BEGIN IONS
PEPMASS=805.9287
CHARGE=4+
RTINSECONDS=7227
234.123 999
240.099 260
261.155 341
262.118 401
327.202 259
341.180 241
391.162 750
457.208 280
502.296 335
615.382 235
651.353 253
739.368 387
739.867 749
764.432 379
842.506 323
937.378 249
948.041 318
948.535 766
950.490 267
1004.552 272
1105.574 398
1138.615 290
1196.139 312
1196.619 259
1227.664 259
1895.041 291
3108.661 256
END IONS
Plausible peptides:
1) VINFEQVDFAYPDKTILTHFNLLIQNK	highly likely
Chemical formula: C151H230N36O42 | Explained intensity: 39% | Cleavages seen: 9 of 26 | From protein: ABC-F family ATP-binding cassette domain-containing protein (IGS65_003650, A0AAX1K5J2) | Location: 316-342 | Organism: Streptococcus mutans
Fragment annotation: int. NFE 391.162 | y2 261.155 | y4 502.296 | y7 842.506 | y16^2+ 948.041 | y20^2+ 1196.139 | y16 1895.041 | y19^2+ 1138.615 | y10 1227.664 | b3 327.202 | int. PDK 341.180 | y5 615.382

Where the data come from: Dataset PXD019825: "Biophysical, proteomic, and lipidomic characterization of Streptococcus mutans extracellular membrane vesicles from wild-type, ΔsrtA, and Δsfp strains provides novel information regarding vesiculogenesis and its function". The biological material was derived from Streptococcus mutans serotype C. Experimental condition: material: cytoplasmic membrane; medium: Terleckyj defined medium; genotype: srtA deletion. Cleavage enzyme: trypsin. For these measurements the instrument was Q Exactive HF.